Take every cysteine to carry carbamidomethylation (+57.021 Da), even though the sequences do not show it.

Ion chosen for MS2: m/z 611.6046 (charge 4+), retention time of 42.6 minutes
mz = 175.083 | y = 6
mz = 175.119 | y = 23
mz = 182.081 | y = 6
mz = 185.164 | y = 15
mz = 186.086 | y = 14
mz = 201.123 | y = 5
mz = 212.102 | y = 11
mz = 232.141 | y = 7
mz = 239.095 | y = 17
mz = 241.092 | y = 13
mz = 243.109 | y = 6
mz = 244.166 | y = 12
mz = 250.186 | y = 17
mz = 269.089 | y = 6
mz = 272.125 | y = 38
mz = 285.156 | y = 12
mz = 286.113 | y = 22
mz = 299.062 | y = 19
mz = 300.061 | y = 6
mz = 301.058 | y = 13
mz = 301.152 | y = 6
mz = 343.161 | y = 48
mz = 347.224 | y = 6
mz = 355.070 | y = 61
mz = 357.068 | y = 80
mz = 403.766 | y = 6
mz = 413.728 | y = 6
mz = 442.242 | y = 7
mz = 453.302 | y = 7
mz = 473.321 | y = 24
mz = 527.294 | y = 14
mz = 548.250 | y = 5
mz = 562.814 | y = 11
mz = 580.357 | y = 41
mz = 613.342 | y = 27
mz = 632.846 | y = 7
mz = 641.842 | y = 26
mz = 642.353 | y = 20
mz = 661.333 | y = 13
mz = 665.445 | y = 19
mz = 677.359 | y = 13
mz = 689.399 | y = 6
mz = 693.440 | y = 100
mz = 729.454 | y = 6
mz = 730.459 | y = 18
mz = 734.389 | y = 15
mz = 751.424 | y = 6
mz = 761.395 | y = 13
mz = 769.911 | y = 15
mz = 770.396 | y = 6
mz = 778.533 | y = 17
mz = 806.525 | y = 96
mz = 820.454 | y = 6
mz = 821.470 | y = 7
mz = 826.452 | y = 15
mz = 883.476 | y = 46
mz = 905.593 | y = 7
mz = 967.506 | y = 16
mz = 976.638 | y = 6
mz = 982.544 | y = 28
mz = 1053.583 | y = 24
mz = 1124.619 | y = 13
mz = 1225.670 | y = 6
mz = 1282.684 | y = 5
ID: (carb)-GRLPLLLVANAGTAAVGHTDKIGR
P(correct): 0.99
Alternative assignments: nothing close
Mods: carbamylation on the N-terminus
Molecular formula: C106H183N35O31
Bonds covered: 17 of 23
Precursor neutral mass: 2442.389 Da
Stretches of unproven order: G1-L5, T19-D20, K21-I22
Fragment ions: 175.119 = y1; 232.141 = y2; 473.321 = y4; 689.399 = y6; 826.452 = y7; 413.728 = y7++; 883.476 = y8; 442.242 = y8++; 982.544 = y9; 1053.583 = y10; 527.294 = y10++; 1124.619 = y11; 562.814 = y11++; 1225.670 = y12; 613.342 = y12++; 1282.684 = y13; 641.842 = y13++; 677.359 = y14++; 734.389 = y15++; 769.911 = y16++; 580.357 = b5; 693.440 = b6; 347.224 = b6++; 806.525 = b7; 403.766 = b7++; 905.593 = b8; 453.302 = b8++; 976.638 = b9; 632.846 = y13-H2O++; 761.395 = y16-NH3++; 665.445 = a6; 778.533 = a7; 186.086 = int AN; 243.109 = int NAG; 285.156 = int VAN; 301.152 = int AGTA

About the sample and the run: The sample originates from Homo sapiens. Sample conditions: material: lung tissue; clinical group: lung squamous cell carcinoma tumor; method: label-free LC-MS/MS, Q Exactive, basic reversed-phase fractionation; fraction: bRPLC fraction 08. Proteins were digested with trypsin. The spectra were recorded with HCD fragmentation.